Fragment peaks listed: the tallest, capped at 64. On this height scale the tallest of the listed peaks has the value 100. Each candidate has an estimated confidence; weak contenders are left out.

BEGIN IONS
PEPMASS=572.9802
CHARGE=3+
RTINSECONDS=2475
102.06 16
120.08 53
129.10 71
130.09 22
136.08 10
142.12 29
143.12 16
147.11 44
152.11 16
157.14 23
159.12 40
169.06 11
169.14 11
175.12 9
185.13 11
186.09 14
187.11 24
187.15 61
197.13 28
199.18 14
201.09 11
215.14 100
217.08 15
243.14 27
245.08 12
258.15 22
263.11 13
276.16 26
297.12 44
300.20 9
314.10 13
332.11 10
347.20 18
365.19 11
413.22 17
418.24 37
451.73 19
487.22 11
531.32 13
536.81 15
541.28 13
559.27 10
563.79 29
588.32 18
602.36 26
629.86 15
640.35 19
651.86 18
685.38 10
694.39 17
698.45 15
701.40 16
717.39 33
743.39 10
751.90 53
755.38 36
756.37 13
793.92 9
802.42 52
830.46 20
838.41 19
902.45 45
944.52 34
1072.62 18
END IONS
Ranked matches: {"LTDESVKNIDAIAAEK": 0.99}
Modifications: none | Chemical formula: C73H125N19O28 | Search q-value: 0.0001 | Protein match: Ribosome-recycling factor (frr, A0A2R8A0F8) | Location: 163-178 | Neutral mass: 1715.919 Da
Assignments:
  102.06 immonium E
  129.10 y1-H2O
  130.09 y1-NH3
  147.11 y1
  157.14 int. AI-CO
  159.12 int. SV-CO
  185.13 int. AI
  187.11 int. SV
  187.15 a2
  197.13 b2-H2O
  201.09 int. AE
  215.14 b2
  217.08 int. TD
  245.08 int. DE
  258.15 y2-H2O
  276.16 y2
  314.10 int. DES-H2O
  332.11 int. DES
  347.20 y3
  418.24 y4
  531.32 y5
  536.81 y10(2+)
  602.36 y6
  629.86 y12(2+)
  685.38 y13-H2O(2+)
  694.39 y13(2+)
  717.39 y7
  743.39 y14-NH3(2+)
  751.90 y14(2+)
  802.42 y15(2+)
  944.52 y9
  1072.62 y10

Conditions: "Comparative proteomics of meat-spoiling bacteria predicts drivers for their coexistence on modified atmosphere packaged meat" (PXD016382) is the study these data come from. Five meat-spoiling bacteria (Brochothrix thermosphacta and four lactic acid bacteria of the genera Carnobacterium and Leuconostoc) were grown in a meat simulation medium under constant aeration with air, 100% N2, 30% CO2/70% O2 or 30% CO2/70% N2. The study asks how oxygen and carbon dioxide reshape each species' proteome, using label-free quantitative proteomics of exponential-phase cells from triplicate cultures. Recorded for this sample: material: bacterial cells; medium: meat simulation medium; time: exponential growth phase. Proteolytic enzyme: trypsin. Instrument: Q Exactive HF-X (fragmentation by HCD).